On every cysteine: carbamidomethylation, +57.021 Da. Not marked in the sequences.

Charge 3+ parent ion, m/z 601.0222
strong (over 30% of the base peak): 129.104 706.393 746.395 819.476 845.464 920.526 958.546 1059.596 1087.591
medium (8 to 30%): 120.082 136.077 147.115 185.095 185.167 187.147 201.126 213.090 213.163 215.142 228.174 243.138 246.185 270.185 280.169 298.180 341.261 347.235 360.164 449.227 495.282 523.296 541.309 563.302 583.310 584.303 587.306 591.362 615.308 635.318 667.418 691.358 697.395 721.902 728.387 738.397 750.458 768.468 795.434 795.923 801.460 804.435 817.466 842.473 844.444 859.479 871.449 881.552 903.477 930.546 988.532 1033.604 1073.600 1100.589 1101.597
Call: VKIPAGTTLTLDMLTVK
Match confidence: 99%
Chemical formula: C81H145N19O24S | Calculated mass: 1800.0431 Da | Share of listed intensity explained: 35% | Cleavages seen: 11 of 16 | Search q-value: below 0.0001 | Species: Mus musculus | Measured neutral mass: 1800.045 Da | Residues whose order the peaks leave open: V1-K2, P4-T7, M13-L14
Annotated peaks: {"y(1)-H2O": 129.104, "y(1)": 147.115, "b(2)": 228.174, "y(2)": 246.185, "b(3)": 341.261, "y(3)": 347.235, "int. LDM": 360.164, "int. PAGTTL": 541.309, "y(5)": 591.362, "b(7)": 667.418, "y(6)": 706.393, "y(14)-H2O++": 721.902, "b(8)-H2O": 750.458, "b(8)": 768.468, "y(7)-H2O": 801.460, "y(7)": 819.476, "b(9)": 881.552, "y(8)": 920.526, "y(9)": 1033.604}

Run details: The sample was sourced from Mus musculus. The sample: material: liver; extract: carbamyl-lysine peptide immunoenrichment. Proteolysis was carried out with trypsin. Fragment spectra were generated by HCD and measured on Orbitrap Fusion Lumos.